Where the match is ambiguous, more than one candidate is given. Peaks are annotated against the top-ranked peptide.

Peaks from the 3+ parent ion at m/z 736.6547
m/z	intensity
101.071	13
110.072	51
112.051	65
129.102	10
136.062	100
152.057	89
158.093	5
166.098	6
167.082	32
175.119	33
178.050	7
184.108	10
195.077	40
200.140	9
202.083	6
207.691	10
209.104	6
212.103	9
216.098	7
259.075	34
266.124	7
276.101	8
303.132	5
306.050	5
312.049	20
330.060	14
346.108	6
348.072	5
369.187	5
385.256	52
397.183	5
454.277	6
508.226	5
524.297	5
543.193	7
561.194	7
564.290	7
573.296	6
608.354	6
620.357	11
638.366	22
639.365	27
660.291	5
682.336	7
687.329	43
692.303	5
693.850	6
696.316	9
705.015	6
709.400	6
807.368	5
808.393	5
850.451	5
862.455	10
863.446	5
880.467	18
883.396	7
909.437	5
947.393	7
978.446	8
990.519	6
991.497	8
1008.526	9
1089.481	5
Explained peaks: 175.119 y1 | 385.256 y3 | 978.446 y9 | 276.101 b2 | 158.093 y1-17 | 454.277 y4-98 | 638.366 y6-98 | 709.400 y7-98 | 880.467 y9-98 | 1008.526 y10-98 | 1089.481 y10-17 | 573.296 y11-98^2+ | 212.103 b2-64 | 259.075 b2-17 | 346.108 b3-17 | 561.194 b5-17 | 947.393 b9-18 | 101.071 a1 | 303.132 int SNT | 397.183 int STAH | 110.072 Imm-H
Best match: QM[Oxidation]SNTQSTAHQGNAPSS[Phospho]PLR [90%] / QM[Oxidation]SNTQSTAHQGNAPS[Phospho]SPLR [10%]
Too few site-determining ions to place the modification firmly.
Modifications: oxidation on M2 and phosphorylation on S17; Mass error: -0.2 ppm; Share of listed intensity explained: 32%; Observed mass: 2206.942 Da

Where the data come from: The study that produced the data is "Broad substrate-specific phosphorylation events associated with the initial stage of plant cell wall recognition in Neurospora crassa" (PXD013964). The biological material was derived from Neurospora crassa. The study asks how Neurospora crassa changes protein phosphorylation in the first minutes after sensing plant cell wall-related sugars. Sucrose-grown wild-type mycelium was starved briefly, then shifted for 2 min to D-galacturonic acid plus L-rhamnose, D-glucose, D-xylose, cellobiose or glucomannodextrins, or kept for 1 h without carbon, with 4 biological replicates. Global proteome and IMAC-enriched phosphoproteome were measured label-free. Sample details: strain: FGSC 2489; genotype: wild type; medium: Vogel's salts, pre-grown on 2% sucrose; treatment: D-glucose; dose: 2 mM; time: 2 minute; extract: IMAC phosphopeptide enrichment. The experiment used Q Exactive as its mass spectrometer.